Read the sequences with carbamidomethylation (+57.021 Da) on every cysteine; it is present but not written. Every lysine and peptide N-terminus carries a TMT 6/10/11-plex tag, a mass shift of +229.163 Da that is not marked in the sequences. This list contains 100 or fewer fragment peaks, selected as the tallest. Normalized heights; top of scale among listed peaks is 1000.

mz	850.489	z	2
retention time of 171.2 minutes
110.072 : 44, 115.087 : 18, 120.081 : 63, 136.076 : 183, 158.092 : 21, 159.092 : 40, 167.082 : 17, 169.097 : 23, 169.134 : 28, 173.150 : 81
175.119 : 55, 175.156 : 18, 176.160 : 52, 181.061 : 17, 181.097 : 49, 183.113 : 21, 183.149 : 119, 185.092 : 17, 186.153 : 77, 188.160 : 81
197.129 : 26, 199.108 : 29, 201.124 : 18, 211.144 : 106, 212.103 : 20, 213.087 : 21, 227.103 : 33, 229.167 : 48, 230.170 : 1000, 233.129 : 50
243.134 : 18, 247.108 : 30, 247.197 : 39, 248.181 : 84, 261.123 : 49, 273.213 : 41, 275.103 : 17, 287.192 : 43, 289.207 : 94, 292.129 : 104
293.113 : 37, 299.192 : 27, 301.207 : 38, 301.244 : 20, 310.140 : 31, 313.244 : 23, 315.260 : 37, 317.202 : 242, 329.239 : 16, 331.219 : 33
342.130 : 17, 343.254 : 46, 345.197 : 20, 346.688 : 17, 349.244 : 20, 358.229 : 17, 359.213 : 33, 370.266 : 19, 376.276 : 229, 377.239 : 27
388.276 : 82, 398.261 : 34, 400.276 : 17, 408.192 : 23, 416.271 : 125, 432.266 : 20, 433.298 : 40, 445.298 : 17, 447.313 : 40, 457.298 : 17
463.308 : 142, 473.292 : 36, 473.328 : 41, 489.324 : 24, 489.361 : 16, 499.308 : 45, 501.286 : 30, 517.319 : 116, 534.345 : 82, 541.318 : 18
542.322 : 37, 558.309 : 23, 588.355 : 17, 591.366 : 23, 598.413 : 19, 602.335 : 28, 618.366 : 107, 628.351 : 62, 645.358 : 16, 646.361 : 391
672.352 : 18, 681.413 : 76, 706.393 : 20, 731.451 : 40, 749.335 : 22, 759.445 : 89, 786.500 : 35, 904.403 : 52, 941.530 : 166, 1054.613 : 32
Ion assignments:
| m/z | ion |
|---|---|
| 376.276 | y1 +K |
| 463.308 | y2 +S |
| 534.345 | y3 +A |
| 681.413 | y4 +F |
| 941.530 | y6 +PY |
| 1054.613 | y7 +L |
| 317.202 | b1 +S |
| 416.271 | b2 +V |
| 517.319 | b3 +T |
| 646.361 | b4 +E |
| 759.445 | b5 +L |
| 445.298 | y2-H2O |
| 398.261 | b2-H2O |
| 499.308 | b3-H2O |
| 628.351 | b4-H2O |
| 289.207 | a1 |
| 388.276 | a2 |
| 489.324 | a3 |
| 618.366 | a4 |
| 731.451 | a5 |
| 408.192 | PYF internal |
| 120.081 | F immonium |
| 136.076 | Y immonium |
| 230.170 | intact tag |
Call: SVTELPYFASK
Match probability: 0.99
Molecular formula: C74[13C]8H128N14[15N]2O22
Calculated monoisotopic mass: 1698.9598 Da
Bonds covered: 9 of 10
Observed mass: 1698.963 Da
Order not shown by the fragments: P6-Y7

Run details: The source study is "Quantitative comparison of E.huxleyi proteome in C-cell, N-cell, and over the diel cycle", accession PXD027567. The sample derives from Emiliania huxleyi. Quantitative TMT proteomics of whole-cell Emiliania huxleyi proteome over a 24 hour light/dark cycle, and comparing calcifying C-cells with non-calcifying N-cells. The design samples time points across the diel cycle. Cells sonicated in SDS buffer, FASP/on-filter tryptic digest, TMT labelling, C18 desalting; nanoLC (EASY-nLC 1000, C18, 4 h gradient) on Q Exactive HF. Enzyme used for proteolysis: trypsin. Note that the data were acquired on Q Exactive HF with HCD fragmentation.